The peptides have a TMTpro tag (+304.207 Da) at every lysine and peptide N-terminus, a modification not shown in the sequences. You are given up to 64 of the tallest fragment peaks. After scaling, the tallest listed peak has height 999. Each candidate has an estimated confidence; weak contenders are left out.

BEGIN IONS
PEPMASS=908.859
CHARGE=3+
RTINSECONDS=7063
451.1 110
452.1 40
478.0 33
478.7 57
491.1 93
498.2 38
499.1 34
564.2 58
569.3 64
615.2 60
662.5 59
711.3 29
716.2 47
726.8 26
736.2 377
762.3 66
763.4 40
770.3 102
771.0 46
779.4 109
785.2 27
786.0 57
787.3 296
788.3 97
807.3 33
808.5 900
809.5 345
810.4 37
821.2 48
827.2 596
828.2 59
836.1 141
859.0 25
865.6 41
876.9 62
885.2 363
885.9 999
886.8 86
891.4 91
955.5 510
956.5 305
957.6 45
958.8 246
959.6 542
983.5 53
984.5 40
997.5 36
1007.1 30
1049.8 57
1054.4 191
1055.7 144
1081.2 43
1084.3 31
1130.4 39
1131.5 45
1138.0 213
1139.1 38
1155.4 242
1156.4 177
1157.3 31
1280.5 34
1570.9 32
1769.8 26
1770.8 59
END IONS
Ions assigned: y1+ = 451.1; y2+ = 564.2; y3+ = 711.3; y4+ = 808.5; y5+ = 955.5; y6+ = 1054.4; y11++ = 785.2; y12++ = 821.2; b2+ = 491.1; b5+ = 716.2; b6+ = 787.3; b8+ = 997.5; b9+ = 1084.3; b10+ = 1155.4; b12++ = 662.5; b13++ = 736.2; b14++ = 779.4; b15++ = 836.1; b16+ = 1769.8; b16++ = 885.9; b17++ = 958.8; b19++ = 1081.2; b20++ = 1138.0; b10-H2O++ = 569.3; b13-H2O++ = 726.8; b15-H2O++ = 827.2; b14-H2O++ or b6-NH3+ = 770.3; y1+ 13C = 452.1; b6+ 13C = 788.3; y4+ 13C = 809.5; y5+ 13C = 956.5; b10+ 13C = 1156.4
Peptide: GEPGAAPLSAPAFSLVFPFLK
Probability correct: 99%
Modifications: only the fixed ones
Share of listed intensity explained: 73%
Protein: Stalled ribosome sensor GCN1 (GCN1, Q92616)
Organism: Homo sapiens

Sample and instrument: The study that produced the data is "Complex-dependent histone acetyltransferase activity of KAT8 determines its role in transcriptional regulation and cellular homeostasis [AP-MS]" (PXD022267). Derived from Homo sapiens. Experimental condition: strain: THP-1; material: cells, anti-FLAG immunoprecipitate; treatment: anti-FLAG pull-down; mixed bait: parental, FLAG-KANSL2, FLAG-KANSL3, FLAG-KAT8. Digestion of the proteins employed trypsin. MS2 spectra: CID, acquired on Orbitrap Fusion Lumos. Fragment m/z values are accurate only to about 0.5.